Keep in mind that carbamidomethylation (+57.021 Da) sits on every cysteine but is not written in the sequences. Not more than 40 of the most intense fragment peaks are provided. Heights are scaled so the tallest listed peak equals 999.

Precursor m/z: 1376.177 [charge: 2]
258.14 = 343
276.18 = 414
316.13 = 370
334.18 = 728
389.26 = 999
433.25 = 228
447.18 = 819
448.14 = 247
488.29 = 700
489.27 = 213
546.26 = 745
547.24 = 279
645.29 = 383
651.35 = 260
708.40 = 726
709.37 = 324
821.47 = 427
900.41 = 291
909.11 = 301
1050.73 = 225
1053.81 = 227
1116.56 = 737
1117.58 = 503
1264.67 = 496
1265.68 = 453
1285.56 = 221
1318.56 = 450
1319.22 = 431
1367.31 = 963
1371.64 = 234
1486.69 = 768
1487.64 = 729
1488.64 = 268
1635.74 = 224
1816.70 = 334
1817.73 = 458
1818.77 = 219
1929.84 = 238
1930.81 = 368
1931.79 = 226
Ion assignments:
389.26  y3
447.18  b4
1486.69  b13
546.26  b5
1116.56  b9
1487.64  b13 13C
334.18  b3
708.40  y6
488.29  y4
1117.58  b9 13C
1264.67  y12
1817.73  b17 13C
1265.68  y12 13C
1318.56  y24^2
821.47  y7
276.18  y2
645.29  b6
316.13  b3-H2O
258.14  y2-H2O
1816.70  b17
709.37  y6 13C
909.11  b17^2
547.24  b5 13C
651.35  y5
448.14  b4 13C
1929.84  b18
1371.64  b12
1053.81  y19^2
1050.73  b20^2
489.27  y4 13C
Proposed sequence: DSMIVVWERPASDGGSEILGYVLEK selected as M+1 30%
Observed mass: 2750.339 Da (M+1 peak)

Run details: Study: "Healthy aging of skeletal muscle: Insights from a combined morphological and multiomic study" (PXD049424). In terms of species, the sample is from Homo sapiens. Sample conditions: material: skeletal muscle biopsy; clinical group: healthy (no neuromuscular disorder); extract: whole tissue protein lysate, tryptic digest. The protease here was trypsin. Fragmentation: HCD; instrument: Orbitrap Fusion Lumos. Fragment m/z values are accurate only to about 0.5.